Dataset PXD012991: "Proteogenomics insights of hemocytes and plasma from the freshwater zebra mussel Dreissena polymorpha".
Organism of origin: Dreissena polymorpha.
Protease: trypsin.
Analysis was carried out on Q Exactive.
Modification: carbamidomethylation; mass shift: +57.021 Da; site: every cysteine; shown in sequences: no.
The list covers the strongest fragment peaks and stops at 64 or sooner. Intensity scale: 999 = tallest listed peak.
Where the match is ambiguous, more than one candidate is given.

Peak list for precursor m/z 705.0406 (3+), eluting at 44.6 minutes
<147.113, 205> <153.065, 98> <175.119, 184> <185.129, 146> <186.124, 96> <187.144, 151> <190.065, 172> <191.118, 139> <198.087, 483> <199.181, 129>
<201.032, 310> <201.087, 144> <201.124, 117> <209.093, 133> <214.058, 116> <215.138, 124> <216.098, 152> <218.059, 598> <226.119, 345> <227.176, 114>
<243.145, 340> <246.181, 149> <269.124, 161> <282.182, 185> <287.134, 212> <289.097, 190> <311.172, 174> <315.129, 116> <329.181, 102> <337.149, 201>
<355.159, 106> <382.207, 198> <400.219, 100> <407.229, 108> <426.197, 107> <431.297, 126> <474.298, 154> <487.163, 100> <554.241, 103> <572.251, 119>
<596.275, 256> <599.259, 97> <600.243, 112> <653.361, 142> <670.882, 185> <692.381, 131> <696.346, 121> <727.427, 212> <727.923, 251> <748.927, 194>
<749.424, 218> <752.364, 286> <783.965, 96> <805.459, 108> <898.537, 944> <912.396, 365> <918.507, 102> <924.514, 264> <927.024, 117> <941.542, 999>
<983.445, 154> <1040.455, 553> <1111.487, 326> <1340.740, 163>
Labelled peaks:
y1 +K 147.113
y2 +V 246.181
y4 +GK[Carbamyl] 474.298
y9 941.542
y13++ 692.381
y14++ +I 748.927
y15++ +I 805.459
b2 +GC 218.059
b3 +A 289.097
y9-NH3 924.514
b5-NH3 487.163
b6-H2O 599.259
b6-NH3 600.243
a2 190.065
int ANT-H2O 269.124
int ANT 287.134
int NTI-H2O 311.172
int AEN 315.129
int NTI 329.181
int PGEA 355.159
int ANTI 400.219
y14++ iso1 749.424
Call: GCANTIIAENKPGEAIGK[Carbamyl]VK (confidence 20%); GCANTIIAENK[Carbamyl]PGEAIGKVK (confidence 10%)
Localization is not certain.
Neutral mass: 2112.100 Da